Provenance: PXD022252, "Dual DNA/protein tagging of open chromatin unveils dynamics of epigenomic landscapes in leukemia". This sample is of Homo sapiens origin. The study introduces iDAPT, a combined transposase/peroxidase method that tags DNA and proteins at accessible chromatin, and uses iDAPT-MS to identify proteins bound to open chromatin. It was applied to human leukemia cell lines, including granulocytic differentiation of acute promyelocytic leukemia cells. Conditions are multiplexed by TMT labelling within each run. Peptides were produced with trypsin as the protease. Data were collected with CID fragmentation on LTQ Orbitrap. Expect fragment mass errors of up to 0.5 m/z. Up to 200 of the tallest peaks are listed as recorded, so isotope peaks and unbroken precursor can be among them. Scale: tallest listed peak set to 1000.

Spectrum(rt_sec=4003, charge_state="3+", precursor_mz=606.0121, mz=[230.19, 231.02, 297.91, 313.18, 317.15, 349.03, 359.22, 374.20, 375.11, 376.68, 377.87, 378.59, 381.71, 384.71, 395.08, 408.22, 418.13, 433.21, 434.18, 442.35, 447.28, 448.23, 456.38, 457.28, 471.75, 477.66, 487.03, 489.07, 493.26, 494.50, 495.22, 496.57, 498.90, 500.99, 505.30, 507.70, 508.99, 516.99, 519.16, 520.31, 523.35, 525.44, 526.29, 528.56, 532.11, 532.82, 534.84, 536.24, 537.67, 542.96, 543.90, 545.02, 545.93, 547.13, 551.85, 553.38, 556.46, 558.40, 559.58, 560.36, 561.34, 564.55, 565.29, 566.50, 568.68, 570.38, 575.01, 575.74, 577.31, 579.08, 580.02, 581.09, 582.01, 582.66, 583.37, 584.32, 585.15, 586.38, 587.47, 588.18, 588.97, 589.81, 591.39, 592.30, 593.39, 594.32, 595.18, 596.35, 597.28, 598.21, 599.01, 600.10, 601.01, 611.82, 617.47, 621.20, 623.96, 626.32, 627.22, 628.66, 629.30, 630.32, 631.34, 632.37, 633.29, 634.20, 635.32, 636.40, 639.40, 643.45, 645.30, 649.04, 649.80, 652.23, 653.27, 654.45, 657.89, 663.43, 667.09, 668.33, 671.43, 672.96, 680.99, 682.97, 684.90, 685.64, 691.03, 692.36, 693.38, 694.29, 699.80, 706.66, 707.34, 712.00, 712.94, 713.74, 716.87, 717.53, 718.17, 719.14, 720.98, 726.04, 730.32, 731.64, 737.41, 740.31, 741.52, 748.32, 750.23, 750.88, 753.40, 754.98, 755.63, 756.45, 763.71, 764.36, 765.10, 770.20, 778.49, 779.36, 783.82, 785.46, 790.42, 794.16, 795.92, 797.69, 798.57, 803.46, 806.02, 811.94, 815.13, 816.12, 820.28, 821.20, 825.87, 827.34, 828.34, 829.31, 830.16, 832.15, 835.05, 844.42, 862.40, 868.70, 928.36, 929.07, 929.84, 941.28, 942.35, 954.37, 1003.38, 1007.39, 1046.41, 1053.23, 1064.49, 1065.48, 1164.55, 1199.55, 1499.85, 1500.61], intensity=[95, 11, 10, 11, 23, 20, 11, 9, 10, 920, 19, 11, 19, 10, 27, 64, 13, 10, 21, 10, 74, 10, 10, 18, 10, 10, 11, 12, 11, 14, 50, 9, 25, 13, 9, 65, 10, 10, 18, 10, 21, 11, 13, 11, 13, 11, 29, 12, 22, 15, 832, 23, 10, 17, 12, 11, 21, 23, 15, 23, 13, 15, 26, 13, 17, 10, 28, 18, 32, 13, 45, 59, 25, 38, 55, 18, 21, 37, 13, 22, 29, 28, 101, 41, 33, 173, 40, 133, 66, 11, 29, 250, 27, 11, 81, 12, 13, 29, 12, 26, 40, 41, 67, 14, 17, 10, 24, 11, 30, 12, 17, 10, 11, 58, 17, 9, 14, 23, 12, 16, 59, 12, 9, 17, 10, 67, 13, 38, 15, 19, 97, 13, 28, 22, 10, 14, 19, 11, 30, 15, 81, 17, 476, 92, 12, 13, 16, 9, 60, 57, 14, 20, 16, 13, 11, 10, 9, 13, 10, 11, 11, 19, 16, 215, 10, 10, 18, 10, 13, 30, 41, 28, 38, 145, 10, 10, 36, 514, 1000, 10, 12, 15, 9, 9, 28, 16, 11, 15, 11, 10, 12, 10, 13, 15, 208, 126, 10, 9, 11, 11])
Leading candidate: [TMT6plex]-STFSPISDIGLAK[TMT6plex] plus a sodium ion in place of a proton (+21.982 Da), site not determined - 90%
Protein: Histone-lysine N-methyltransferase, H3 lysine-79 specific (DOT1L, Q8TEK3); Position in protein: 1243-1255; Precursor neutral mass: 1815.014 Da
Interpreted peaks:
b1 317.15
y1 376.68
y1 13C 377.87
y6++ 434.18
y2 447.28
y2 13C 448.23
b8++ 543.90
y3 560.36
b3 565.29
b9-H2O++ 591.39
y4 617.47
y10++ 626.32
b4 652.23
b4 13C 653.27
y11++ 699.80
b12++ 720.98
y5 730.32